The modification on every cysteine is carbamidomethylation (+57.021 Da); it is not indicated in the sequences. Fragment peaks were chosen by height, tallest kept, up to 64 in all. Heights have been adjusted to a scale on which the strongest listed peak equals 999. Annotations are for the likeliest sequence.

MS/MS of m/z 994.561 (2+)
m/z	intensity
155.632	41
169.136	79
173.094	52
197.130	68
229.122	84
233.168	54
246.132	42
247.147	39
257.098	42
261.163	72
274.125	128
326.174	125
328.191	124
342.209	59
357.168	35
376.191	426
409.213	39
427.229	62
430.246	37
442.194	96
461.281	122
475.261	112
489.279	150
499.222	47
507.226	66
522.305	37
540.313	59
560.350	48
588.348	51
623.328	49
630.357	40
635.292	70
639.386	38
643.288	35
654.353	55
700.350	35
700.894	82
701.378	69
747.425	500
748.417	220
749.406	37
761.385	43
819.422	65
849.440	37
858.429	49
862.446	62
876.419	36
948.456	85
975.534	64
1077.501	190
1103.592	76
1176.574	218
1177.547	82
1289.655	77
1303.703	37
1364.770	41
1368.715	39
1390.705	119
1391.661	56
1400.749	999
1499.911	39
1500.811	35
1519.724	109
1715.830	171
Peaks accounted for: 747.425 y6, 862.446 y7, 975.534 y8, 1103.592 y9, 1303.703 y11, 1400.749 y12, 700.894 y12^2, 261.163 b2, 376.191 b3, 489.279 b4, 588.348 b5, 233.168 a2, 461.281 a4, 560.350 a5, 326.174 internal LDP, 328.191 internal DLV, 654.353 internal PSLQLD
Peptide: FLDLVPSLQLDPAQIYR
P(correct): 0.99
Chemical formula: C93H146N22O26
Calculated mass: 1987.0779 Da
Share of listed intensity explained: 48%
Backbone bonds with an ion: 9 of 16
Observed mass: 1987.107 Da
Residues whose order the peaks leave open: F1-L2, S7-L8, P12-R17
Probably co-isolated: ICPVETLVEEAIQCAEK (2+), giving 274.125 b2, 507.226 y4, 635.292 y5, 948.456 y8, 1077.501 y9, 1176.574 y10, 1289.655 y11, 1390.705 y12

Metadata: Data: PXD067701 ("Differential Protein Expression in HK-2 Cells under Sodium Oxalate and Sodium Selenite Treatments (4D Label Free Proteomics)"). The sample was taken from Homo sapiens. Conditions of this sample: strain: HK-2; material: cells; treatment: sodium oxalate. The peptides result from digestion with trypsin. The peptide ions were fragmented by HCD; the mass spectrometer was Q Exactive.